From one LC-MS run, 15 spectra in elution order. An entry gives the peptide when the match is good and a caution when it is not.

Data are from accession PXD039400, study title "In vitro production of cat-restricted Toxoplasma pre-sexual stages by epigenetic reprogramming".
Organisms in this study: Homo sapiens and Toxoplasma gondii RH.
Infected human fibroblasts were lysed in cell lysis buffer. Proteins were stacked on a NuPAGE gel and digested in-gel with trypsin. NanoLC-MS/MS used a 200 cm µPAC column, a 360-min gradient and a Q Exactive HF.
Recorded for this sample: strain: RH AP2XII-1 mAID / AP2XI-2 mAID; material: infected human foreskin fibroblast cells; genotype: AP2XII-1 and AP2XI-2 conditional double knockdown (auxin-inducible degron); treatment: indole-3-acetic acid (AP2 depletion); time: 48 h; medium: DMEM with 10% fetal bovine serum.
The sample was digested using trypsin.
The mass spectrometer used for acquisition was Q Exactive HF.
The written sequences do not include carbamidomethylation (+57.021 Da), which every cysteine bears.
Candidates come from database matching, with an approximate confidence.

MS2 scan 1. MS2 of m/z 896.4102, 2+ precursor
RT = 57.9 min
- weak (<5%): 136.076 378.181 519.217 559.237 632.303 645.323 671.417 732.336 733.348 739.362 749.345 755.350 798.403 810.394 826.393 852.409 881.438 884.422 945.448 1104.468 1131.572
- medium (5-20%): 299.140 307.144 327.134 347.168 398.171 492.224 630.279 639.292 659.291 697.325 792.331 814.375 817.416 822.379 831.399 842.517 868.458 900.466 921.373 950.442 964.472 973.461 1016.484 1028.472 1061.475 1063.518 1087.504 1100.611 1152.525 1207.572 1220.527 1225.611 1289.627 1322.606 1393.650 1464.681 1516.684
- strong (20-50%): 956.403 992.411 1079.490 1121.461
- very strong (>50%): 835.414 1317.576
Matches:
#1 YYAADKEDPVFNACK selected as M+1 (almost certain)
Fragment matches:
| m/z | ion |
|---|---|
| 136.076 | imm(Y) |
| 299.140 | a2 |
| 307.144 | y2 |
| 327.134 | b2 |
| 378.181 | y3 |
| 398.171 | b3 |
| 492.224 | y4 |
| 639.292 | y5 |
| 697.325 | y12++ |
| 814.375 | y14++ |
| 835.414 | y7 |
| 950.442 | y8 |
| 956.403 | b8 |
| 1061.475 | y9-H2O |
| 1079.490 | y9 |
| 1152.525 | b10 |
| 1207.572 | y10 |
| 1322.606 | y11 |
| 1393.650 | y12 |
| 1464.681 | y13 |

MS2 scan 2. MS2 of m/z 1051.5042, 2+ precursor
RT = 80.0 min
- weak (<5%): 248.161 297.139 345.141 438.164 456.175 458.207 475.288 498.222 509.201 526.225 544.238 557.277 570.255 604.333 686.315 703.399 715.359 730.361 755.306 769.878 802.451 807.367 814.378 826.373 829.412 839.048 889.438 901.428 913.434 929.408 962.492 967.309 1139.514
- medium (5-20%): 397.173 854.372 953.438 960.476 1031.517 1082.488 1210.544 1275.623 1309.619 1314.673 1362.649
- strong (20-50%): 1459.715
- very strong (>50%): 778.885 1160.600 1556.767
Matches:
#1 AQGGETPPSDPTCVVEGAVTK selected as M+2 (almost certain)
Fragment matches:
| m/z | ion |
|---|---|
| 248.161 | y2 |
| 345.141 | GGET internal |
| 397.173 | PPSD internal |
| 458.207 | PTCV internal |
| 475.288 | y5 |
| 498.222 | PSDPT internal |
| 526.225 | b6-H2O |
| 544.238 | b6 |
| 557.277 | PTCVV internal |
| 604.333 | y6 |
| 686.315 | PTCVVE internal |
| 703.399 | y7 |
| 730.361 | y14++ |
| 769.878 | y15-H2O++ |
| 778.885 | y15++ |
| 807.367 | b9-H2O |
| 829.412 | y16++ |
| 913.434 | y18-H2O++ |
| 962.492 | y9 |
| 1160.600 | y11 |
| 1275.623 | y12 |
| 1362.649 | y13 |
| 1459.715 | y14 |
| 1556.767 | y15 |

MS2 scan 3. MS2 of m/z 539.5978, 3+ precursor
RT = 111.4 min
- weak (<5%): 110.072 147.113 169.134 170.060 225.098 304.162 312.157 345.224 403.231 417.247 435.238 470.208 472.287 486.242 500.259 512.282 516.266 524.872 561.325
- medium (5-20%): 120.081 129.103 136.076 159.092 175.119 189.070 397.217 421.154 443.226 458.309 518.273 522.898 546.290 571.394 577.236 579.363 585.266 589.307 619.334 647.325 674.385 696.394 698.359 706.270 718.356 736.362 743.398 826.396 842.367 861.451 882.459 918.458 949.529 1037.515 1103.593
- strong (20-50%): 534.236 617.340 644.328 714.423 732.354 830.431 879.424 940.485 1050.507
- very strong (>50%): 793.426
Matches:
#1 HSPLTAEFDAELER selected as M+2 (almost certain)
Fragment matches:
| m/z | ion |
|---|---|
| 110.072 | imm(H) |
| 120.081 | imm(F) |
| 175.119 | y1 |
| 225.098 | b2 |
| 304.162 | y2 |
| 417.247 | y3 |
| 435.238 | b4 |
| 518.273 | b5-H2O |
| 546.290 | y4 |
| 589.307 | b6-H2O |
| 647.325 | y11++ |
| 718.356 | b7-H2O |
| 732.354 | y6 |
| 736.362 | b7 |
| 879.424 | y7 |

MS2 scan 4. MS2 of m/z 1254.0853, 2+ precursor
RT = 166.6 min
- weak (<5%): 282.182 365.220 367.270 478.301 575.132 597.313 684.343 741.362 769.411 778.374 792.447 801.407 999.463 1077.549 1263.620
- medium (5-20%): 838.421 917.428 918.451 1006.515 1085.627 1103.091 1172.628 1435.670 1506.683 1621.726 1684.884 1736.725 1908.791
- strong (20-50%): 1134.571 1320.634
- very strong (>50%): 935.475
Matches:
#1 LPALTTGDDDADGEGAAPPGSAFFGR selected as M+2 (almost certain)
Fragment matches:
| m/z | ion |
|---|---|
| 282.182 | b3 |
| 478.301 | b5-H2O |
| 597.313 | y5 |
| 684.343 | y6 |
| 741.362 | y7 |
| 769.411 | b8 |
| 838.421 | y8 |
| 918.451 | y9-NH3 |
| 935.475 | y9 |
| 999.463 | b10 |
| 1006.515 | y10 |
| 1077.549 | y11 |
| 1134.571 | y12 |
| 1263.620 | y13 |
| 1320.634 | y14 |
| 1435.670 | y15 |
| 1506.683 | y16 |
| 1621.726 | y17 |
| 1908.791 | y20 |

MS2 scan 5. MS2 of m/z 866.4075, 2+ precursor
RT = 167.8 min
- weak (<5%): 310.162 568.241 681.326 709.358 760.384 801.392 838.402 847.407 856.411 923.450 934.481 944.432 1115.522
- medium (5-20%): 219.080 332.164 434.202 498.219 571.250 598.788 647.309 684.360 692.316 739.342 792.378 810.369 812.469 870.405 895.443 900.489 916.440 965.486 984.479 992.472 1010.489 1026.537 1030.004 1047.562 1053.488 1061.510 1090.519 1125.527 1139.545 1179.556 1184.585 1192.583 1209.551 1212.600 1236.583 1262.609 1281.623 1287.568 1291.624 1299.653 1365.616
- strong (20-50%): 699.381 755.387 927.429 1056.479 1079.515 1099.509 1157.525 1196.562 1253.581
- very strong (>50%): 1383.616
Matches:
#1 AM(ox)LFGPN(deam)NDANLFYK (highly likely)
Precursor error: +1.8 ppm
Fragment matches:
| m/z | ion |
|---|---|
| 219.080 | b2 |
| 332.164 | b3 |
| 598.788 | y10++ |
| 692.316 | y12-NH3++ |
| 984.479 | y8 |
| 1099.509 | y9 |
| 1196.562 | y10 |
| 1253.581 | y11 |
| 1383.616 | y12-NH3 |

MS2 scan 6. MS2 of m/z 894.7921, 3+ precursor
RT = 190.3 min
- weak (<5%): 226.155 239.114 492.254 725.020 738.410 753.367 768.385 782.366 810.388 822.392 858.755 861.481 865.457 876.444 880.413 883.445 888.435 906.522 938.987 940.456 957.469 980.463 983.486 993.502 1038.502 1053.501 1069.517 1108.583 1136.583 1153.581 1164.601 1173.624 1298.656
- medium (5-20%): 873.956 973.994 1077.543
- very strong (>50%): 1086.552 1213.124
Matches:
#1 QQPGVPQAEGVDREETVPELLSFR selected as M+1 (highly likely)
Fragment matches:
| m/z | ion |
|---|---|
| 239.114 | b2-H2O |
| 492.254 | b5-H2O |
| 861.481 | y7 |
| 873.956 | y15++ |
| 973.994 | y17++ |
| 1077.543 | y19-H2O++ |
| 1086.552 | y19++ |
| 1164.601 | y21++ |
| 1173.624 | y10-NH3 |
| 1213.124 | y22++ |

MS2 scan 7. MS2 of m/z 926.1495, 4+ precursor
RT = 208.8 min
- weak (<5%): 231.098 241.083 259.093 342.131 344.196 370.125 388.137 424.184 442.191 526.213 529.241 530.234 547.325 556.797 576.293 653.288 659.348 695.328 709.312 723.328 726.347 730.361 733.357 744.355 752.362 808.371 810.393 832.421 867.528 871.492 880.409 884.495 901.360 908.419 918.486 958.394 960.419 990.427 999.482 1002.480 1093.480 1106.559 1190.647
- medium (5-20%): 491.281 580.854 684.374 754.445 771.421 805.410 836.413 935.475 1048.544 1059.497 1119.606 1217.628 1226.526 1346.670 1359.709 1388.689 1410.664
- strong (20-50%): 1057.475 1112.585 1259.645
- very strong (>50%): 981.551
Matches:
#1 EEEVGAGDQGHMFGYACDETEEFMPLSHSLATR selected as M+1 (highly likely)
Fragment matches:
| m/z | ion |
|---|---|
| 231.098 | a2 |
| 241.083 | b2-H2O |
| 259.093 | b2 |
| 370.125 | b3-H2O |
| 388.137 | b3 |
| 491.281 | y9++ |
| 526.213 | b5-H2O |
| 547.325 | y5 |
| 556.797 | y10++ |
| 684.374 | y6 |
| 771.421 | y7 |
| 884.495 | y8 |
| 981.551 | y9 |
| 1112.585 | y10 |
| 1259.645 | y11 |
| 1388.689 | y12 |

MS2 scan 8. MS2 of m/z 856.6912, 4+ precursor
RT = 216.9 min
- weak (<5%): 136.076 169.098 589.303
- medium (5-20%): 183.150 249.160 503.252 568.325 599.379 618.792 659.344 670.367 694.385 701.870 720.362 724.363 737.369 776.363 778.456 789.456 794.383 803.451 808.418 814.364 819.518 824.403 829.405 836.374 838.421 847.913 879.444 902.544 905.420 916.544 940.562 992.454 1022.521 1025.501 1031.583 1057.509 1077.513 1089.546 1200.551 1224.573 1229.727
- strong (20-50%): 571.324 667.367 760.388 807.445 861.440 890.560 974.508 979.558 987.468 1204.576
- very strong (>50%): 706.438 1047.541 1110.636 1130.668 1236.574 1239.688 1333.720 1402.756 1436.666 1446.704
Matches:
#1 RFPQGGNTECFSSLNLPALPEGAPVLHSTAVR selected as M+1 (less likely)
Fragment matches:
| m/z | ion |
|---|---|
| 667.367 | y13++ |
| 670.367 | y6 |
| 979.558 | y9 |
| 987.468 | b9 |
| 1089.546 | y31+++ |
| 1333.720 | y13 |

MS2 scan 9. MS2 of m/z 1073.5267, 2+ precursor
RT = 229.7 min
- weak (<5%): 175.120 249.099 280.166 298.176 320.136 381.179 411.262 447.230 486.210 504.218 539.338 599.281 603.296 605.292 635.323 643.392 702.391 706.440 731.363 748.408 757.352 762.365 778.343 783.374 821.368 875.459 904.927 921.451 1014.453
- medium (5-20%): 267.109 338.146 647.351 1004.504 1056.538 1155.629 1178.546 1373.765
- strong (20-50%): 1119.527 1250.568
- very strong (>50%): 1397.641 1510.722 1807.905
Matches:
#1 EHAPSIIFMDEIDSIGSQR selected as M+1 (almost certain)
Fragment matches:
| m/z | ion |
|---|---|
| 175.120 | y1 |
| 249.099 | b2-H2O |
| 267.109 | b2 |
| 280.166 | PSI-H2O internal |
| 298.176 | PSI internal |
| 320.136 | b3-H2O |
| 338.146 | b3 |
| 411.262 | PSII internal |
| 447.230 | y4 |
| 504.218 | b5-H2O |
| 635.323 | b6 |
| 647.351 | y6 |
| 748.408 | b7 |
| 762.365 | y7 |
| 875.459 | y8 |
| 1004.504 | y9 |
| 1119.527 | y10 |
| 1250.568 | y11 |
| 1397.641 | y12 |
| 1510.722 | y13 |
| 1807.905 | y16 |

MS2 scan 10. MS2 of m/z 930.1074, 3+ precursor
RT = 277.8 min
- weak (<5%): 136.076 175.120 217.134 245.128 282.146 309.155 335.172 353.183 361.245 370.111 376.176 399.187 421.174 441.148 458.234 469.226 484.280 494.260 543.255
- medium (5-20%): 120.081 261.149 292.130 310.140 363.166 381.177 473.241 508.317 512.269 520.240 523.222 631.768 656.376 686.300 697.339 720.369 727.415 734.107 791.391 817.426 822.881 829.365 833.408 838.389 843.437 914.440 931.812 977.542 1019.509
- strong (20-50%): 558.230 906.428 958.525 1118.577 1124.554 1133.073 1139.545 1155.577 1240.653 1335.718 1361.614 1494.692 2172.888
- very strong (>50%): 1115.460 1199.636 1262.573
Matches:
#1 THHFYQDDAFVYPFLDAGLLM(ox)DR selected as M+1 (highly likely)
Fragment matches:
| m/z | ion |
|---|---|
| 120.081 | imm(F) |
| 136.076 | imm(Y) |
| 175.120 | y1 |
| 376.176 | b3 |
| 473.241 | PFLD internal |
| 558.230 | b9++ |
| 631.768 | b10++ |
| 656.376 | y6-CH4SO |
| 686.300 | b5 |
| 720.369 | y6 |
| 727.415 | y7-CH4SO |
| 906.428 | y8 |
| 1019.509 | y9 |
| 1115.460 | b9 |
| 1199.636 | y11-CH4SO |
| 1361.614 | b11 |

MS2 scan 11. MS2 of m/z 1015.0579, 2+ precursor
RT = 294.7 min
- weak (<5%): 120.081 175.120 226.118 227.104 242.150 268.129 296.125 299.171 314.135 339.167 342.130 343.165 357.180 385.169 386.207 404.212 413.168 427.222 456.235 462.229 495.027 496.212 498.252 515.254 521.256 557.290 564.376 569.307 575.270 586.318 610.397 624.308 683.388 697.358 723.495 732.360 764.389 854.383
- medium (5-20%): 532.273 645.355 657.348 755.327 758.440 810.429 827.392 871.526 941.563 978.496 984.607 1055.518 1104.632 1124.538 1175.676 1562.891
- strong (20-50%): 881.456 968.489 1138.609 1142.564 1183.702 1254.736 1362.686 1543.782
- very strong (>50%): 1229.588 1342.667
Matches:
#1 EAFPSELAAQLLLLQQEK selected as M+1 (highly likely)
Fragment matches:
| m/z | ion |
|---|---|
| 120.081 | imm(F) |
| 386.207 | y3-H2O |
| 404.212 | y3 |
| 532.273 | y4 |
| 645.355 | y5 |
| 758.440 | y6 |
| 827.392 | b8-H2O |
| 871.526 | y7 |
| 984.607 | y8 |
| 1183.702 | y10 |
| 1254.736 | y11 |

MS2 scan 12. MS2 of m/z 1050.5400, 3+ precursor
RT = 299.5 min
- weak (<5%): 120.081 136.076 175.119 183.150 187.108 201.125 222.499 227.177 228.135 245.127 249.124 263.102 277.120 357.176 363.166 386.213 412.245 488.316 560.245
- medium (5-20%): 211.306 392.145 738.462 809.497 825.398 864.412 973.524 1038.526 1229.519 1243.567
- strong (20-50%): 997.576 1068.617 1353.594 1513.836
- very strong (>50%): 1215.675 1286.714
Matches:
#1 FEDVTNFGVTHM(ox)IQNLAFASTAHLSLLR selected as M+1 (highly likely)
Fragment matches:
| m/z | ion |
|---|---|
| 120.081 | imm(F) |
| 175.119 | y1 |
| 228.135 | NL internal |
| 249.124 | a2 |
| 277.120 | b2 |
| 363.166 | TNF internal |
| 392.145 | b3 |
| 488.316 | y4 |
| 738.462 | y6 |
| 809.497 | y7 |
| 997.576 | y9 |
| 1068.617 | y10 |
| 1215.675 | y11 |
| 1286.714 | y12 |
| 1513.836 | y14 |

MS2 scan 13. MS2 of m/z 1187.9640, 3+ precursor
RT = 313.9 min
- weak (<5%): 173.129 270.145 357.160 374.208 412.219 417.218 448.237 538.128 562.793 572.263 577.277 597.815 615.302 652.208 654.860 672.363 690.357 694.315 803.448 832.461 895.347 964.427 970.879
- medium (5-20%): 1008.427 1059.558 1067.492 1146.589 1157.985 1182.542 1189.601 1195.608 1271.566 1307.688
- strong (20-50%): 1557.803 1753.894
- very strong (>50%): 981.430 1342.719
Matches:
#1 TFIKDNIYQALIQVCPVSQPVSQQLLECIR selected as M+1 (highly likely)
Fragment matches:
| m/z | ion |
|---|---|
| 357.160 | VCP internal |
| 412.219 | PVSQ internal |
| 448.237 | y3 |
| 577.277 | y4 |
| 597.815 | b10++ |
| 690.357 | y5 |
| 803.448 | y6 |
| 832.461 | b7 |
| 1059.558 | y8 |
| 1146.589 | y9 |
| 1307.688 | b11 |
| 1342.719 | y11 |
| 1557.803 | y13 |
| 1753.894 | y15 |

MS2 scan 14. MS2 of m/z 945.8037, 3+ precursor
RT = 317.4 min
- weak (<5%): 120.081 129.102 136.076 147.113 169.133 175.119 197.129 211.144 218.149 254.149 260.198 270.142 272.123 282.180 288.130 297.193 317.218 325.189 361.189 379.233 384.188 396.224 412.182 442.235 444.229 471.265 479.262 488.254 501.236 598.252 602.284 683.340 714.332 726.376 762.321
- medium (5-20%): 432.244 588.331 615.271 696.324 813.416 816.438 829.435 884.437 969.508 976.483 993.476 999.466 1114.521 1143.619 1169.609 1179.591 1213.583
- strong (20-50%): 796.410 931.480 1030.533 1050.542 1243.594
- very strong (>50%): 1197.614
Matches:
#1 QGSGVADVVDSIDPPLAVENMSMVYLK selected as M+1 (highly likely)
Fragment matches:
| m/z | ion |
|---|---|
| 129.102 | y1-H2O |
| 136.076 | imm(Y) |
| 147.113 | y1 |
| 260.198 | y2 |
| 282.180 | PLA internal |
| 379.233 | PPLA internal |
| 412.182 | b5-NH3 |
| 598.252 | b7-NH3 |
| 615.271 | b7 |
| 696.324 | b8-H2O |
| 714.332 | b8 |
| 796.410 | y14++ |
| 813.416 | b9 |
| 1114.521 | y9 |
| 1213.583 | y10 |
| 1243.594 | b13 |

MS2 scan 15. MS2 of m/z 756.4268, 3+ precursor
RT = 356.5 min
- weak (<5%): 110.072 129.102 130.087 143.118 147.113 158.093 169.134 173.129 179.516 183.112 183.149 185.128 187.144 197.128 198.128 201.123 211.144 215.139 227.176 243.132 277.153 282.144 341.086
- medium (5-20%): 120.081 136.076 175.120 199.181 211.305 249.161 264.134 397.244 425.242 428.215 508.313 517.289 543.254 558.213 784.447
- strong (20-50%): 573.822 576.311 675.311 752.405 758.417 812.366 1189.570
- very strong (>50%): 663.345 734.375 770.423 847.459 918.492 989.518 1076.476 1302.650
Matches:
#1 QVGAFGPLPPSLLAALASSVSQR selected as M+1 (highly likely)
Fragment matches:
| m/z | ion |
|---|---|
| 120.081 | imm(F) |
| 158.093 | y1-NH3 |
| 173.129 | SL-CO internal |
| 175.120 | y1 |
| 183.112 | SL-H2O internal |
| 183.149 | PL-CO internal |
| 185.128 | LA internal |
| 199.181 | LL-CO internal |
| 201.123 | SL internal |
| 211.144 | PL internal |
| 227.176 | LL internal |
| 264.134 | PPS-H2O internal |
| 282.144 | PPS internal |
| 508.313 | PPSLL internal |
| 543.254 | b6-NH3 |
| 576.311 | y5 |
| 663.345 | y6 |
| 734.375 | y7 |
| 752.405 | b8-H2O |
| 770.423 | b8 |
| 847.459 | y8 |
| 918.492 | y9 |